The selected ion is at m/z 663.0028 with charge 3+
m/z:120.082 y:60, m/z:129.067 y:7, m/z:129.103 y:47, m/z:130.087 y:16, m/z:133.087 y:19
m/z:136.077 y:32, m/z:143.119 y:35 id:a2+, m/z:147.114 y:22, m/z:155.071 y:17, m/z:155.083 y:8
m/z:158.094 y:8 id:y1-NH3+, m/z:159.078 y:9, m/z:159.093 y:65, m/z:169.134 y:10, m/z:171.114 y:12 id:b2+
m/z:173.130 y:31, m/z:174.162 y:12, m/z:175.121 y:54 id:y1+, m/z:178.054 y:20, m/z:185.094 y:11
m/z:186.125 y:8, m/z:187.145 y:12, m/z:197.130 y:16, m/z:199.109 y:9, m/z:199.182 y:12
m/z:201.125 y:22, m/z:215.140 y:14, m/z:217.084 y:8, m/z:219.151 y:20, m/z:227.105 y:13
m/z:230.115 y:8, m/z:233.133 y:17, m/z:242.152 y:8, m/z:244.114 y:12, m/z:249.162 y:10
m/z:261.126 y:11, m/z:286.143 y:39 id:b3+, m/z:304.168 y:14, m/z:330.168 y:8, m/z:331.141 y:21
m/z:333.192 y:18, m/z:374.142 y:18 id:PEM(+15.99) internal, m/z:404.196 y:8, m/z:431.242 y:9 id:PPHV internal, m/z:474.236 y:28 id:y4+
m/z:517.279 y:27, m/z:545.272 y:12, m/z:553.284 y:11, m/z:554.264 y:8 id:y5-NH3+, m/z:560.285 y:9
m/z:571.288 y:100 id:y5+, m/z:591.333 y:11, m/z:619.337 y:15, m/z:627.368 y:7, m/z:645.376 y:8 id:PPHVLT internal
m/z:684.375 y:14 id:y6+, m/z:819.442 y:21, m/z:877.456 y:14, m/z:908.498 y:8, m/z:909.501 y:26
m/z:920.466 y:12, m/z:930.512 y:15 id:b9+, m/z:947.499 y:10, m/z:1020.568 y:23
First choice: GIDPPHVLTPEM(+15.99)IPPSDR (confidence 90%)
PTMs: oxidation on M12
Elemental formula: C87H139N23O28S
Calculated monoisotopic mass: 1985.9881 Da
Mass error: -0.7 ppm
Backbone bonds with an ion: 7 of 17
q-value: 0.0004
Protein: Epidermal growth factor receptor substrate 15 (EPS15, P42566)
Order not fixed by the main ion series: G1-I2, P4-T9, P10-M12, P15-D17

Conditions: Taxonomy: Homo sapiens. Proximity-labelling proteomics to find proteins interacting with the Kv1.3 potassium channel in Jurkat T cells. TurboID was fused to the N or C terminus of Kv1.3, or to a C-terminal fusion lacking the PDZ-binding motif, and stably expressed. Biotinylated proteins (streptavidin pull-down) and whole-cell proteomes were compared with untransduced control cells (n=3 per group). Conditions of this sample: strain: Jurkat clone E6-1; material: cells; medium: RPMI-1640 with 10% FBS. Cleavage enzyme: trypsin. Run on Q Exactive. Processing: isotope clusters collapsed and converted to charge 1; other peaks left as measured.